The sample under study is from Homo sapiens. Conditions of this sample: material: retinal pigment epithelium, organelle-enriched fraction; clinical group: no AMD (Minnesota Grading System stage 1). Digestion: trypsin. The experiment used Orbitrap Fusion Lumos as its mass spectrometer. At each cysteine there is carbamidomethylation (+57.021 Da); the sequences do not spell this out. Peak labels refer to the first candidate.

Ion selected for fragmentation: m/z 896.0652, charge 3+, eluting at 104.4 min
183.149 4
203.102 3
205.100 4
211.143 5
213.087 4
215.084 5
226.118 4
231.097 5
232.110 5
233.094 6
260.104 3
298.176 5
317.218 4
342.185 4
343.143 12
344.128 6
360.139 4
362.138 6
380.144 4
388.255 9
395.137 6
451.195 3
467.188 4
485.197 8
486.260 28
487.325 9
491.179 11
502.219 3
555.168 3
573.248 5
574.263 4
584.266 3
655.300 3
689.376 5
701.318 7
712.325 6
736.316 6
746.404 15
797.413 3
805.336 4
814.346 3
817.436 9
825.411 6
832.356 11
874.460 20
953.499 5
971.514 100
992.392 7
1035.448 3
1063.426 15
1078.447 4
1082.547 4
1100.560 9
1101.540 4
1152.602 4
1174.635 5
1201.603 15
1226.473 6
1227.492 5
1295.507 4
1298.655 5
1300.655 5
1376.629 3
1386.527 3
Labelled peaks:
  183.149 internal PL-CO
  203.102 internal TE-CO
  205.100 a2
  211.143 internal PL
  213.087 internal TE-H2O
  215.084 b2-H2O
  226.118 internal PGA
  231.097 internal TE
  232.110 internal CV-CO
  233.094 b2
  260.104 internal CV
  317.218 y3
  342.185 internal PLM
  344.128 b3-H2O
  360.139 internal TEE
  362.138 b3
  388.255 y4
  395.137 internal CAY
  485.197 internal PGAGSD
  486.260 y11^2+
  487.325 y5
  491.179 b4
  555.168 internal CAYC
  573.248 internal PLMCA
  689.376 y7
  701.318 b6
  736.316 internal PLMCAY
  746.404 y8
  814.346 b7-H2O
  817.436 y9
  832.356 b7
  874.460 y10
  953.499 y11-H2O
  971.514 y11
  992.392 b8
  1063.426 b9
  1082.547 y12-H2O
  1100.560 y12
  1201.603 y13
  1226.473 b10
  1300.655 y14
  1386.527 b11
Best candidate: MTEEPLMCAYCVTEPGAGSDVAGIK
Confidence: 99%
Mods: only the fixed ones; Share of listed intensity explained: 80%; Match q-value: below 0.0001; Protein: Medium-chain specific acyl-CoA dehydrogenase, mitochondrial (ACADM, P11310); Organism: Homo sapiens; Precursor neutral mass: 2685.174 Da